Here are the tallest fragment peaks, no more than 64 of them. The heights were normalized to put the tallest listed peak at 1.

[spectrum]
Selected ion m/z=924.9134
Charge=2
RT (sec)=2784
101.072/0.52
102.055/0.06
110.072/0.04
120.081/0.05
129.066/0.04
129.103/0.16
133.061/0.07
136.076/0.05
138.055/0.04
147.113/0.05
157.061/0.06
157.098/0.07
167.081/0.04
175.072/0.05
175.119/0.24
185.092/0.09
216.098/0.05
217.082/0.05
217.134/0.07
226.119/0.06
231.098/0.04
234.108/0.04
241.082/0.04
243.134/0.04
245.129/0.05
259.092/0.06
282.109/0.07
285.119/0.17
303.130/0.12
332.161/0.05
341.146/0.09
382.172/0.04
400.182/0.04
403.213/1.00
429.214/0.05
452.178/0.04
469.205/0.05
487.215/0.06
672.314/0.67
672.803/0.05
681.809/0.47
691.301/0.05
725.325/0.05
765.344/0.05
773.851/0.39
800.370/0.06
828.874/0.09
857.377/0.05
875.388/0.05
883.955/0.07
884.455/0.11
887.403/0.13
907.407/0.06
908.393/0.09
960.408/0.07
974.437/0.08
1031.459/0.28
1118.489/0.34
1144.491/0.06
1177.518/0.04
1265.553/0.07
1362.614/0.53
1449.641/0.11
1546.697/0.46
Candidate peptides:
1. SSQPSPFSGSSQPGDPMR: 99%
Calculated monoisotopic mass: 1847.8108 Da
Mass error: +0.8 ppm
Share of listed intensity explained: 82%
Taxon: Homo sapiens
Neutral mass: 1847.812 Da
Order not fixed by the main ion series: P13-D15, P16-M17
Peaks accounted for: {"y3": 403.213, "y6": 672.314, "y13": 1362.614, "imm Q": 101.072, "y13^2": 681.809, "y15": 1546.697, "y15^2": 773.851, "y11": 1118.489, "y10": 1031.459, "y1": 175.119, "b3-H2O": 285.119, "y8": 887.403, "b3": 303.130, "y14": 1449.641, "y16-H2O^2": 828.874, "internal PS": 185.092, "y9": 974.437, "y12": 1265.553, "internal PF-CO": 217.134, "internal PS-CO": 157.098, "b5": 487.215, "internal QP": 226.119, "y7": 800.370, "b2-H2O": 157.061, "b2": 175.072, "internal PF": 245.129, "y14^2": 725.325, "internal PSPF": 429.214, "y15-NH3^2": 765.344, "internal SPF": 332.161, "y13-H2O^2": 672.803, "b9": 875.388, "b5-H2O": 469.205, "internal SQ": 216.098, "imm F": 120.081, "b9-H2O": 857.377, "b4": 400.182, "internal PS-H2O": 167.081, "b4-H2O": 382.172, "b12": 1177.518}

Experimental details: The sample was prepared from Homo sapiens. The peptide ions were fragmented by HCD.